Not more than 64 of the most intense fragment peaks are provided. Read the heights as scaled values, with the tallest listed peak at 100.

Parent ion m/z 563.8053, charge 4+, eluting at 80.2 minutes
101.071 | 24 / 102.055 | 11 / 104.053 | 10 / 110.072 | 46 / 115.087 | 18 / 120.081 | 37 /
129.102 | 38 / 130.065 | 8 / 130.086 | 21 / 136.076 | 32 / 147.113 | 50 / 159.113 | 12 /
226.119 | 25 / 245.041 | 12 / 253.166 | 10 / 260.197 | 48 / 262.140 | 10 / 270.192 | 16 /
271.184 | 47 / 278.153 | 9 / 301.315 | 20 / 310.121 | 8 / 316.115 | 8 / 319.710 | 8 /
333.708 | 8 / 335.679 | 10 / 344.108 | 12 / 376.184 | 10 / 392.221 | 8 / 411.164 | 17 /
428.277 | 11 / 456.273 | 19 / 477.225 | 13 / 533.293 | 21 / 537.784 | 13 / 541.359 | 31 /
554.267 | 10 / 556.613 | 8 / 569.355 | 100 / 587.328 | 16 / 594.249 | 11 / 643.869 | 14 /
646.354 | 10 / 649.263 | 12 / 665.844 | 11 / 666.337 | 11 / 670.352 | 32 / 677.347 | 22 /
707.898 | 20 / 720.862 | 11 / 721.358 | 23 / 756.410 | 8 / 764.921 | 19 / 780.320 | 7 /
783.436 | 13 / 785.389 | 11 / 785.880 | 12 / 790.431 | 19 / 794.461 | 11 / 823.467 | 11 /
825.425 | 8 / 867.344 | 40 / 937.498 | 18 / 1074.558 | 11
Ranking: {"IRWLPQQNAAHFLLSTNDK": 0.99}
Formula: C102H158N30O28
Monoisotopic mass: 2251.1862 Da
Error: +2.6 ppm
Explained intensity: 50%
Backbone bonds with an ion: 13 of 18
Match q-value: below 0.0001
Species: Mus musculus
Precursor neutral mass: 2251.192 Da
Stretches of unproven order: I1-R2, N8-A10, L14-T16
Fragment ions:
101.071	immonium Q
110.072	immonium H
120.081	immonium F
129.102	y1-H2O
130.086	y1-NH3
147.113	y1
226.119	internal PQ
253.166	b2-NH3
262.140	y2
270.192	b2
333.708	b5^2
376.184	y3
428.277	a3
456.273	b3
537.784	y9^2
541.359	a4
569.355	b4
665.844	y12^2
677.347	y6
720.862	y13-H2O^2
721.358	y13-NH3^2
785.389	y14-NH3^2
790.431	y7
794.461	b6
937.498	y8
1074.558	y9

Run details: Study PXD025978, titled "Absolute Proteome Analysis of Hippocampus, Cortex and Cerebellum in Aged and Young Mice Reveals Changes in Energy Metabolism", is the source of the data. Sample from Mus musculus. Sample details: strain: C57BL/10J; extract: SDS lysate, MED FASP LysC and trypsin digest. The enzyme used for digestion was trypsin. Instrument: Q Exactive HF; fragmentation: HCD.